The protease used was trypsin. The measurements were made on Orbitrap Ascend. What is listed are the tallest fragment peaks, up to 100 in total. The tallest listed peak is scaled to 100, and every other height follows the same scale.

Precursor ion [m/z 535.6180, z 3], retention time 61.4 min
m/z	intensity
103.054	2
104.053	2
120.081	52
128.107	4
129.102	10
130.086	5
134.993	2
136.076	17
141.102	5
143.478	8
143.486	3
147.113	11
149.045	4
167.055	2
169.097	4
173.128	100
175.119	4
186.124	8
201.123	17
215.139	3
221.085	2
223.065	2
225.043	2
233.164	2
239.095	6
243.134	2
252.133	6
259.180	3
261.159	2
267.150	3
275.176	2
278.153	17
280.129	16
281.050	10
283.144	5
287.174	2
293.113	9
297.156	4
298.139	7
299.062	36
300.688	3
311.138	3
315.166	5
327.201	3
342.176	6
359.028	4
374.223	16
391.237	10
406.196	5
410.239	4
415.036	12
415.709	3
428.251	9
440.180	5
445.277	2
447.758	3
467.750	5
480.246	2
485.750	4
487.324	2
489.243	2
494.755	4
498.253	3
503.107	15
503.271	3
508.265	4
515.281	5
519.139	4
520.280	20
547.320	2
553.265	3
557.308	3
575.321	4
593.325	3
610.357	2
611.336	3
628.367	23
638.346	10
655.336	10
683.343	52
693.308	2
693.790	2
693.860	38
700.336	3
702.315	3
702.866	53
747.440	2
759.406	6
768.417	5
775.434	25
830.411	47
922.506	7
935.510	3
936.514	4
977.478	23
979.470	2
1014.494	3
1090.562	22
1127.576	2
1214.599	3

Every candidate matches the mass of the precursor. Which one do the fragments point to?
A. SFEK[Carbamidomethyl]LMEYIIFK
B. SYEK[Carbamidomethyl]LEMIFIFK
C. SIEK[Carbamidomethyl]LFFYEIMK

Option C, SIEK[Carbamidomethyl]LFFYEIMK.

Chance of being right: 85%
Identified fragments:
147.11  y(1)
278.15  y(2)
391.24  y(3)
520.28  y(4)
683.34  y(5)
342.18  y(5)(2+)
830.41  y(6)
415.71  y(6)(2+)
977.48  y(7)
489.24  y(7)(2+)
1090.56  y(8)
638.35  y(9)(2+)
702.87  y(10)(2+)
759.41  y(11)(2+)
201.12  b(2)
515.28  b(4)
628.37  b(5)
775.43  b(6)
922.51  b(7)
1214.60  b(9)
129.10  y(1)-H2O
130.09  y(1)-NH3
252.13  y(4)-NH3(2+)
693.86  y(10)-H2O(2+)
498.25  b(4)-NH3
610.36  b(5)-H2O
611.34  b(5)-NH3
173.13  a(2)
747.44  a(6)
215.14  internal-IE-CO
233.16  internal-LF-CO
243.13  internal-IE
261.16  internal-LF
283.14  internal-FY-CO
293.11  internal-YE
297.16  internal-EK[Carbamidomethyl]-H2O
311.14  internal-FY
315.17  internal-EK[Carbamidomethyl]
406.20  internal-YEI
410.24  internal-IEK[Carbamidomethyl]-H2O
428.25  internal-IEK[Carbamidomethyl]
440.18  internal-FYE
553.27  internal-FYEI
575.32  internal-EK[Carbamidomethyl]LF
104.05  imm M
120.08  imm F
136.08  imm Y